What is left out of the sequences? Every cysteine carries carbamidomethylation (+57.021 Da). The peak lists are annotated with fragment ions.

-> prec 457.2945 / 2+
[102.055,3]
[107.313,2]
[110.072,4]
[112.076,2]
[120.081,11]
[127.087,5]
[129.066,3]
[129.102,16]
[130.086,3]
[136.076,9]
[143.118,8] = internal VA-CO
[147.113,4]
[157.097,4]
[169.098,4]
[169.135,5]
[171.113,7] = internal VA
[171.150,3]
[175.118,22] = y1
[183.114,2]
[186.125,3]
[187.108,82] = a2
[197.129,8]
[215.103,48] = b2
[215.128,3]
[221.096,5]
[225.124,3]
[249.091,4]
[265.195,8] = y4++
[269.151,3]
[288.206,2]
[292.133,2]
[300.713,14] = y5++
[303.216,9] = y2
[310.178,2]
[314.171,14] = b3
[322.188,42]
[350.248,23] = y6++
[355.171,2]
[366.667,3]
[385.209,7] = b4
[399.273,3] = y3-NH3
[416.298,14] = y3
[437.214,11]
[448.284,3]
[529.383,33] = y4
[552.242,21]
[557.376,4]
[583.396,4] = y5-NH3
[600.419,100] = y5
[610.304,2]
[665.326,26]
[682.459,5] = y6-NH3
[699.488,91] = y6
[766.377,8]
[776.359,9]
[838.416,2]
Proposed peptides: {"DVVALLKR": "99%"}
Theoretical neutral mass: 912.5757 Da
Precursor error: -1.3 ppm
Matched intensity: 67%
Bonds covered: 6 of 7
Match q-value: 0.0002
Protein match: COX3 mRNA-specific translational activator PET494 (PET494, P07390)
Location: 473-480
Protein's organism: Saccharomyces cerevisiae
Residues the ladder does not order: D1-V2

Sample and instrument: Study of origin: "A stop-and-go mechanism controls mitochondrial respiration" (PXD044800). Sample origin: Saccharomyces cerevisiae. Recorded for this sample: material: mitochondria. The digest was prepared with trypsin. Spectra were acquired on Orbitrap Exploris 480.